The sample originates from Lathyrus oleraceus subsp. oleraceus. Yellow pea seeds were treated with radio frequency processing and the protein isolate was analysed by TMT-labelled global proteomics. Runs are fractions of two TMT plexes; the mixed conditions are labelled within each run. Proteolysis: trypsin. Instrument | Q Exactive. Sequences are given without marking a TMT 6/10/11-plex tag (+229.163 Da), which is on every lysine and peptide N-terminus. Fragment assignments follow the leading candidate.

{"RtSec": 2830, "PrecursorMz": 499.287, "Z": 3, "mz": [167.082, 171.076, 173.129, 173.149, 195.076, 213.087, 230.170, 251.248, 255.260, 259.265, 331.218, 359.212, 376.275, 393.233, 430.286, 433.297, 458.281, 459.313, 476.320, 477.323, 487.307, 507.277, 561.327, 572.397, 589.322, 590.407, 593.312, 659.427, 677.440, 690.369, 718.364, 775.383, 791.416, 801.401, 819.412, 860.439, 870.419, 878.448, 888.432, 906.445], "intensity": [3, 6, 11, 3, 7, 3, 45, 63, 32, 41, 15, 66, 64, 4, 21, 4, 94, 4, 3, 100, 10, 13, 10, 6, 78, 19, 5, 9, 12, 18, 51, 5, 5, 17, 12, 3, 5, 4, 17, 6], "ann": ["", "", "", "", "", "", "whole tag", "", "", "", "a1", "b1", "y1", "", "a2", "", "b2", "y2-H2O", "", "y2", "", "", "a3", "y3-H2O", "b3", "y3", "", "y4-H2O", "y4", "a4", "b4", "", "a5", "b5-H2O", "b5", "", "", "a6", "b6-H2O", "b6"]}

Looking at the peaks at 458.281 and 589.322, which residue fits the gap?
Here the gap is 131.041, a match for methionine (M) with its residue mass of 131.040.

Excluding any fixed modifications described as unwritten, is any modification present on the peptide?
No, there is none to report.

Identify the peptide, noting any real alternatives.
EVMETSLTK
ID confidence: 99%